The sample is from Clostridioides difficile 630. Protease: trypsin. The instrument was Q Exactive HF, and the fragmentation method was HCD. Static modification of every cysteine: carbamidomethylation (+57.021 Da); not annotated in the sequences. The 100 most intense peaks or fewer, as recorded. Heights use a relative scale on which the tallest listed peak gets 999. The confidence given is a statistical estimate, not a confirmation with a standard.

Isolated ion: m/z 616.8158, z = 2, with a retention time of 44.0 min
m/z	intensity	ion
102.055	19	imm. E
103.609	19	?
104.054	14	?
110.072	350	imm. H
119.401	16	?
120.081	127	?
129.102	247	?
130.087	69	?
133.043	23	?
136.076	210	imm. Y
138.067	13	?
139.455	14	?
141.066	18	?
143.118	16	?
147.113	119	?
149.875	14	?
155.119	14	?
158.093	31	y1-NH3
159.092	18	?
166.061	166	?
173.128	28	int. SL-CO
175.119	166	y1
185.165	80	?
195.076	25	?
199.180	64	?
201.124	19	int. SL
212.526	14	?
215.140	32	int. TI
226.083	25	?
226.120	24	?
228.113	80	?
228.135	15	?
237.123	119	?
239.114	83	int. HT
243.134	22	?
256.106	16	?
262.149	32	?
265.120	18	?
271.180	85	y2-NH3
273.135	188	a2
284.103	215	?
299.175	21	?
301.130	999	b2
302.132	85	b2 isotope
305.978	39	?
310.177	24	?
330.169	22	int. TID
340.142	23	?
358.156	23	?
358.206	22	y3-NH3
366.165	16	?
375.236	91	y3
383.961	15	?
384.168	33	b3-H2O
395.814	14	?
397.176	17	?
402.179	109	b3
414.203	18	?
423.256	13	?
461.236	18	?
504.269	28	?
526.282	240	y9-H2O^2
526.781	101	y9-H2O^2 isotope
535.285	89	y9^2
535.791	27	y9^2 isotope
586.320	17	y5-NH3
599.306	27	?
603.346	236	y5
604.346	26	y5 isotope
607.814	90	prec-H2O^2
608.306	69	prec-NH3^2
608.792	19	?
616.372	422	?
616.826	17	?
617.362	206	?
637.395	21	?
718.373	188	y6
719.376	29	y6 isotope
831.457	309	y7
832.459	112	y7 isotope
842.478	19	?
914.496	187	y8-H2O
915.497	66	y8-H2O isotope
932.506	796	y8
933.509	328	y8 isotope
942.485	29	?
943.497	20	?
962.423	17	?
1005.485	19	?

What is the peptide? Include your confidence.
1. YHTIDVESLR	almost certain, 99%

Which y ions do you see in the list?
y1, y3, y5, y6, y7, y8 and y9.

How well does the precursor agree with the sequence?
We calculate m/z 616.8171, so the error is -2.2 ppm.

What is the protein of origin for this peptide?
Cyclopropane-fatty-acyl-phospholipid synthase (cfa, Q18CS1), residues 310 to 319.

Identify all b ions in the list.
b2 and b3.